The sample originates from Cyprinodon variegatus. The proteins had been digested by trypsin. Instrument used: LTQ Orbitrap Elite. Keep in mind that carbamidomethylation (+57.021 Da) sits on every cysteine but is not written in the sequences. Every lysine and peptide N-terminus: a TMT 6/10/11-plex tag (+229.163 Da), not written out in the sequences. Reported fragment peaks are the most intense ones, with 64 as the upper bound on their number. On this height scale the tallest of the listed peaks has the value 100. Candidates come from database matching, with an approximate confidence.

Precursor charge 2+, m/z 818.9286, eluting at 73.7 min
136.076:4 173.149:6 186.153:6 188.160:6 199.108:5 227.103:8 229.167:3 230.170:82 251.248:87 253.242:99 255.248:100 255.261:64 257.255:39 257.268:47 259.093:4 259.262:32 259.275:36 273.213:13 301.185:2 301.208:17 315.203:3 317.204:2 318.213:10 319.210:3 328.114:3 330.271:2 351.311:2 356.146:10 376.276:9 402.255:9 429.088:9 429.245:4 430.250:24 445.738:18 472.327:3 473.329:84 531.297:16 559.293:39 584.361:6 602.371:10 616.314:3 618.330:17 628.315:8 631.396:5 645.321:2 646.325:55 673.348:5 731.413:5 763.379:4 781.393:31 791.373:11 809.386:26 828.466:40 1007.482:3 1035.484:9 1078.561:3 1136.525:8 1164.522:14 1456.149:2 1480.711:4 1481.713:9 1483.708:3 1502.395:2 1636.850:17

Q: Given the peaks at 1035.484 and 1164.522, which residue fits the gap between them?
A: The residue matching the gap of 129.038 is glutamate (E), residue mass 129.043.

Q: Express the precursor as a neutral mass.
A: Result 1635.843 Da; calc: (m/z − 1.00728) × 2.

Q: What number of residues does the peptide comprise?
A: 10 amino acid residues.

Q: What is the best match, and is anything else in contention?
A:
- AEESYPEEPK - 99%

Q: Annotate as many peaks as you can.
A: y1 (376.276); y2 (473.329); y3 (602.371); y4 (731.413); y5 (828.466); y7 (1078.561); b1 (301.208); b2 (430.250); b3 (559.293); b4 (646.325); b5 (809.386); b7 (1035.484); b8 (1164.522); y3-H2O (584.361); b4-H2O (628.315); b5-H2O (791.373); a1 (273.213); a2 (402.255); a3 (531.297); a4 (618.330); a5 (781.393); a7 (1007.482); a8 (1136.525); prec (1636.850); internal-PEE (356.146); immonium Y (136.076); intact tag (230.170)

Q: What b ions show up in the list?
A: b1, b2, b3, b4, b5, b7 and b8.